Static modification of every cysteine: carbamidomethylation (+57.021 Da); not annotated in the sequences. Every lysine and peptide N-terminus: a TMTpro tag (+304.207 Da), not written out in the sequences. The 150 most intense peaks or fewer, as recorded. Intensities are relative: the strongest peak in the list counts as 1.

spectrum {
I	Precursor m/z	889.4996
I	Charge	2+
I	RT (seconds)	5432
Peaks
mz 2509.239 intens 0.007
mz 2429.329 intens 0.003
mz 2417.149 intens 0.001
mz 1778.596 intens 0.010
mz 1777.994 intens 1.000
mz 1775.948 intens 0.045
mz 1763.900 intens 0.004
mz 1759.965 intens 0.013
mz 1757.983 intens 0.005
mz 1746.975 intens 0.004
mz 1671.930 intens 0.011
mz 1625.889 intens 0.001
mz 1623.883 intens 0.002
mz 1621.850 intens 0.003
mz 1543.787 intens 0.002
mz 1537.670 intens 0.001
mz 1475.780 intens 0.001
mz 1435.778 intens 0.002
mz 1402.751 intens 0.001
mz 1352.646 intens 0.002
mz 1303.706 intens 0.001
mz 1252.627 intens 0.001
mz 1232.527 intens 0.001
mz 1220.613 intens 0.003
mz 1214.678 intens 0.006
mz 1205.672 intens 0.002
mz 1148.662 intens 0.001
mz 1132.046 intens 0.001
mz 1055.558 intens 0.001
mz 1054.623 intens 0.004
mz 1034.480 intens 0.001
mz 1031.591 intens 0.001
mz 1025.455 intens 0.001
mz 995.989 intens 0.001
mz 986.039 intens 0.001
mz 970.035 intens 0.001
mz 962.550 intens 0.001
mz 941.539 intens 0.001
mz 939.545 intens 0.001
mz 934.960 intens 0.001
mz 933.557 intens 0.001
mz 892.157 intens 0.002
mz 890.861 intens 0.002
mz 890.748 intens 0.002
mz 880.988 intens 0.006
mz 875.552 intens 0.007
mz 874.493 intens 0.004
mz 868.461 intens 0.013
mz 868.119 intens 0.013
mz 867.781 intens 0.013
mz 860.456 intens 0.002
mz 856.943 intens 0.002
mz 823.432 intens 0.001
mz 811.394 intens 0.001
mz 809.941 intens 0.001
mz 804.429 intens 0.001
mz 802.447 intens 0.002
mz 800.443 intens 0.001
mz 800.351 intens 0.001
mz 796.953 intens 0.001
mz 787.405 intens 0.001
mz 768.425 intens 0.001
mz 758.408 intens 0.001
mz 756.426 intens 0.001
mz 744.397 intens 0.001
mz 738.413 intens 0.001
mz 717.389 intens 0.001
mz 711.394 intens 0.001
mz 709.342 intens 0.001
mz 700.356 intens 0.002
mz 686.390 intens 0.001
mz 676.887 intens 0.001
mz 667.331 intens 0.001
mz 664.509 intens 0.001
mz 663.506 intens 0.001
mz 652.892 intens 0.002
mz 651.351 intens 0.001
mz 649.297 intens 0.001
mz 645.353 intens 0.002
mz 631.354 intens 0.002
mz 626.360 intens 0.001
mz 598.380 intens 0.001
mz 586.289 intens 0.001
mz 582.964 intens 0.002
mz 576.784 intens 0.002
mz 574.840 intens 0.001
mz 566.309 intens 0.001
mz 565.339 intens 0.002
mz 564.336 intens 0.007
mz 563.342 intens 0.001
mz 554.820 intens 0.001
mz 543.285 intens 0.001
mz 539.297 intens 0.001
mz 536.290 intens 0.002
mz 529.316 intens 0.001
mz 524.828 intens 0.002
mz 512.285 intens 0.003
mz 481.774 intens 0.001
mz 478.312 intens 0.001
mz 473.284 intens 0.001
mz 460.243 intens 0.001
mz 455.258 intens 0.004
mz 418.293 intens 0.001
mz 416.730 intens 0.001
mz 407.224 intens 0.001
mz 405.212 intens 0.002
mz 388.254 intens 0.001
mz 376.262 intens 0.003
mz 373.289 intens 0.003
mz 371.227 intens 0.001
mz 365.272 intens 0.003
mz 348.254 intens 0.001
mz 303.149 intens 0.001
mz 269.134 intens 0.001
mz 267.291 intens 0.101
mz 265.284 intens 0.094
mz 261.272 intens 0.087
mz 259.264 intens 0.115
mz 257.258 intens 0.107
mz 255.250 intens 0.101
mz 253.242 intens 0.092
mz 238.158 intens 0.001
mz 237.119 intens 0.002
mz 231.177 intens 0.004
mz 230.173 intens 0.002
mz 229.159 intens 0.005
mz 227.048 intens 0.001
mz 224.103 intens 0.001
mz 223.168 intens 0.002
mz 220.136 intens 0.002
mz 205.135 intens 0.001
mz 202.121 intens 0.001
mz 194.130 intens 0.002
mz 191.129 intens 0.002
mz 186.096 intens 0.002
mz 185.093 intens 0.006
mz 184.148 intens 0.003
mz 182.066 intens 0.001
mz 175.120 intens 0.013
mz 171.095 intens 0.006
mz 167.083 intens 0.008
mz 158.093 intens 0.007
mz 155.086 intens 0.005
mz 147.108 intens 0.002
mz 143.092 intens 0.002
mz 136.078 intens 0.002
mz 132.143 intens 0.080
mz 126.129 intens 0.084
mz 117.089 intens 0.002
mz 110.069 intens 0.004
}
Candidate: ATSPSTLVSTGPISR (60%) or another sequence or form (40%)
Measured neutral mass: 1776.985 Da
Fragment assignments: 126.13: reporter ion | 132.14: reporter ion | 158.09: y1-NH3 | 175.12: y1 | 348.25: a1 | 455.26: y4-NH3 | 512.29: y5-NH3 | 529.32: y5 | 564.34: b3 | 565.34: b3 M+1 | 651.35: y13^2+ | 700.36: y7-NH3 | 717.39: y7 | 880.99: precursor-NH3^2+ | 962.55: b7 | 1148.66: b9 | 1214.68: y12 | 1402.75: y14 | 1777.99: precursor

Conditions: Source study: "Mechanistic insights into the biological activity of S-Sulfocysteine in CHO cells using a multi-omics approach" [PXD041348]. Sample origin: Cricetulus griseus. Sample details: run type: fraction series; strain: CHO-K1 GS; material: cells; extract: tryptic peptides, high pH reversed-phase fraction; fraction: fraction 3. Peptides were generated by digestion with trypsin. Recorded on timsTOF Pro.